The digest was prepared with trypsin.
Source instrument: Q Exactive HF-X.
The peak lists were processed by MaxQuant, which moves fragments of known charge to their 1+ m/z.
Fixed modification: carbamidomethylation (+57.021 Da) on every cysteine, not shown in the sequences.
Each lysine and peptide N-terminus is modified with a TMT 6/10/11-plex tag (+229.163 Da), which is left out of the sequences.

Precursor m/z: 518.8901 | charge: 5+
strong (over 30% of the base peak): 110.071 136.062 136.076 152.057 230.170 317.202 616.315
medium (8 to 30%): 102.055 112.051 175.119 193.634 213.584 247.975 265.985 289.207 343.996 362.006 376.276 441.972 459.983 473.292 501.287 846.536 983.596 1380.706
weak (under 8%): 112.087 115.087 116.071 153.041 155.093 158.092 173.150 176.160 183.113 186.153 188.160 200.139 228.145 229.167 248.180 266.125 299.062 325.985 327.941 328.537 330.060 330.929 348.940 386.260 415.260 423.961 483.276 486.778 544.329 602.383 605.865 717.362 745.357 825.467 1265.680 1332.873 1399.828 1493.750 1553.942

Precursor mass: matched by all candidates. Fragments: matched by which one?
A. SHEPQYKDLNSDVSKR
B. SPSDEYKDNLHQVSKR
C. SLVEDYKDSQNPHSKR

The answer is SPSDEYKDNLHQVSKR, option B.

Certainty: 0.99
Annotation: intact tag = 230.170, immonium H = 110.071, immonium Y = 136.076, b1 = 317.202, b4 = 616.315, y1 = 175.119, y6 = 983.596, y5 = 846.536, immonium E = 102.055, b8 = 1380.706, a1 = 289.207, a3 = 473.292, b3 = 501.287, b5 = 745.357, a2 = 386.260, b3-H2O = 483.276, y1-NH3 = 158.092, y3-NH3 = 602.383, y6^3+ = 328.537, immonium R-NH3 = 112.087, y8^2+ = 605.865, a5 = 717.362, y5-NH3^2+ = 415.260, b7 = 1265.680